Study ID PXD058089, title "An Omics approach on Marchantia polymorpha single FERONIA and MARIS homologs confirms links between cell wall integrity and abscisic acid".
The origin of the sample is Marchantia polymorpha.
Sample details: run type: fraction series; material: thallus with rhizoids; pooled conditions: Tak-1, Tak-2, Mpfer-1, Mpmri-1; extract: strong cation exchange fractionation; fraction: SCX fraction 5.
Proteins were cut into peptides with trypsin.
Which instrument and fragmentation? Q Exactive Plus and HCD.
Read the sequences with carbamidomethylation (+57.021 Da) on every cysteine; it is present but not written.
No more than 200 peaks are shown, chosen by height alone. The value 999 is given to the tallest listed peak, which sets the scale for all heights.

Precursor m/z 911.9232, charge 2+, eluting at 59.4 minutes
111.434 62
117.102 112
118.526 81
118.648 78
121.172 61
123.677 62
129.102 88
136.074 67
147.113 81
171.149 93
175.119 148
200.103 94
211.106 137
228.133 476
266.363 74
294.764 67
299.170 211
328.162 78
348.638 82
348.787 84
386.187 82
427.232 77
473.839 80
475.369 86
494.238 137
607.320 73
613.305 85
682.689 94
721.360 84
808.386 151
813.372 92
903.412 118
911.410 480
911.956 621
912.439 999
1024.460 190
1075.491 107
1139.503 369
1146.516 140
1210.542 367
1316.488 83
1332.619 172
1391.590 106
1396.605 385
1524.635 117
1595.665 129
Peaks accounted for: 228.133: b2; 1396.605: y12; 1139.503: y10; 1210.542: y11; 299.170: b3; 1024.460: y9; 1332.619: y12-CH4SO; 808.386: y7; 175.119: y1; 211.106: b2-NH3; 494.238: y4; 903.412: parent-NH3++; 1075.491: y10-CH4SO; 200.103: internal QA; 613.305: b5; 721.360: y6; 328.162: internal QAQ; 427.232: b4; 607.320: y5
Possible peptides:
  VQAQWADSESNITM(ox)AR, probability 0.99
Mods: oxidation on M14
Mass error: +0.2 ppm
Explained intensity: 45%
Bond coverage: 11 of 15
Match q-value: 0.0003
Measured neutral mass: 1821.832 Da